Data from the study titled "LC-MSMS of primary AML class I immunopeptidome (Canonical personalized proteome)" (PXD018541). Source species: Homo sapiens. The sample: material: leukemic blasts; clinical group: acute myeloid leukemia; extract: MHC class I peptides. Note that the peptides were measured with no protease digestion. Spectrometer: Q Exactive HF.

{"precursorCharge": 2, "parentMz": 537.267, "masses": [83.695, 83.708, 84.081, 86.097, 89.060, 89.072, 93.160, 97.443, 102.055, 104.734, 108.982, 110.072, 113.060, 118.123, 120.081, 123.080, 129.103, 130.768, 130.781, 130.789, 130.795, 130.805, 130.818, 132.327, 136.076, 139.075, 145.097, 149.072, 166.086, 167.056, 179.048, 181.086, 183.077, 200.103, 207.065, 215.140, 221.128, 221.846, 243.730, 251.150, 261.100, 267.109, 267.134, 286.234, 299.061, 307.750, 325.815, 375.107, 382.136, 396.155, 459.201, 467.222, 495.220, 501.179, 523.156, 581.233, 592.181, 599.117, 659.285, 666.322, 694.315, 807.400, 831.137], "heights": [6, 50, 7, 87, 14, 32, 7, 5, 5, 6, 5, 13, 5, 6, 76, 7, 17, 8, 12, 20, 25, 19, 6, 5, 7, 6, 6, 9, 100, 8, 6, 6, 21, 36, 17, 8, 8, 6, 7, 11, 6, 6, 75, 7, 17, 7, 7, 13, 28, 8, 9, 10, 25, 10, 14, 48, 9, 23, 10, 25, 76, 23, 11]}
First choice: AQDEHLITF, 0.99
Intensity explained: 57%; Backbone bonds with an ion: 5 of 8; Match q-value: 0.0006; Species: Homo sapiens
Ions assigned: imm. L/I (86.10); imm. E (102.06); imm. H (110.07); imm. F (120.08); y1 (166.09); b2-NH3 (183.08); b2 (200.10); internal IT (215.14); internal HL (251.15); internal EH (267.11); y2 (267.13); internal DEH (382.14); internal DEHL (495.22); b5 (581.23); a6 (666.32); b6 (694.32); b7 (807.40)